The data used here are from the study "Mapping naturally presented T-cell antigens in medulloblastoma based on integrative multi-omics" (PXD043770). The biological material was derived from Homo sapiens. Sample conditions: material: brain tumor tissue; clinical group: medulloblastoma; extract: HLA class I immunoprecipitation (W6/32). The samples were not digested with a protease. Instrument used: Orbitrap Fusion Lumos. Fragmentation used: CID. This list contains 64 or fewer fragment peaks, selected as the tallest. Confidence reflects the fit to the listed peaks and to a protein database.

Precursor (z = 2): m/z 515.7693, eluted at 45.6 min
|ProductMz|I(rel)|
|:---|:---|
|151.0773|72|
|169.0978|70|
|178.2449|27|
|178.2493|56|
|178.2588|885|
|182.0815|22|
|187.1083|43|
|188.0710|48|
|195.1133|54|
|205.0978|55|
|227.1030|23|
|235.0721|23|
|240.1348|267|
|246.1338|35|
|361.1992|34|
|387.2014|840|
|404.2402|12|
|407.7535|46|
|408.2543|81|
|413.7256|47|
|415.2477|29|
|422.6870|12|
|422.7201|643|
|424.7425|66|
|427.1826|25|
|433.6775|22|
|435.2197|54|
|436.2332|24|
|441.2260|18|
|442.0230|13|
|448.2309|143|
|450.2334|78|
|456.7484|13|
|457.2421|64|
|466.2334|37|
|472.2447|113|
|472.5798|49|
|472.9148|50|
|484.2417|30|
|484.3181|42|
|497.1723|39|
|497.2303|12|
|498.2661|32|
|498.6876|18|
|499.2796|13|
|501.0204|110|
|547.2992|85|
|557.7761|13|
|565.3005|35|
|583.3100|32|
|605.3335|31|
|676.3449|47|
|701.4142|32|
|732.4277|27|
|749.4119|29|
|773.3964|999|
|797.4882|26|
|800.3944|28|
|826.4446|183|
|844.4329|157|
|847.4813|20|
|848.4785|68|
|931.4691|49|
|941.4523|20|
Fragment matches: y6 = 773.40; y6++ = 387.20; y7++ = 422.72; b3-H2O = 240.13; b8 = 826.44; y7 = 844.43; y3 = 448.23; y4 = 547.30; b2-H2O = 169.10; y1 = 205.10; y8 = 931.47; y5 = 676.34; b8++ = 413.73; b2 = 187.11; y8++ = 466.23; b6-H2O = 565.30; y2 = 361.20; b6 = 583.31; b5 = 484.24; internal-PE = 227.10
Match: VSAPEVSRW
P(correct): 0.99
Also possible: none
Modified residues: none | Chemical formula: C46H71N13O14 | Theoretical neutral mass: 1029.5243 Da | Error: -0.3 ppm | Share of listed intensity explained: 60% | Bond coverage: 8 of 8 | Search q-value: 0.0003 | Protein match: Ankyrin repeat and SOCS box protein 2 (ASB2, Q96Q27) | Residues: 544-552 | Stretches of unproven order: none